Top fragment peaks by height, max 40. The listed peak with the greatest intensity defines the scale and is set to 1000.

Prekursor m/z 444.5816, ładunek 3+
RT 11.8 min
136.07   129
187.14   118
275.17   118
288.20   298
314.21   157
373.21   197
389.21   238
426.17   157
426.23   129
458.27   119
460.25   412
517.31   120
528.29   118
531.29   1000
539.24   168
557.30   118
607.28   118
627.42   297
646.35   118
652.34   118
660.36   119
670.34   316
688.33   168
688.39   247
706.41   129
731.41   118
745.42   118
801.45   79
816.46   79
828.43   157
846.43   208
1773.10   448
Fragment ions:
275.17: y3
373.21: b4
389.21: y4
460.25: y5
531.29: y6
670.34: b7-H2O
731.41: y8
801.45: b8
828.43: y9-H2O
846.43: y9
Possible sequences:
  TLSAIDSLAANGAK [fairly confident, 90%]
Error: +10.3 ppm
Bonds covered: 7 of 13
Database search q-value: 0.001
Observed mass: 1330.723 Da

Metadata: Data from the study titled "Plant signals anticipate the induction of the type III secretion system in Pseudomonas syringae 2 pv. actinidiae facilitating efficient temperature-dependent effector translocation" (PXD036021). The sample comes from Pseudomonas syringae. Experimental condition: material: culture supernatant (secretome); medium: hrp-inducing minimal medium (HIM). Protease: trypsin. Data acquired on TripleTOF 5600.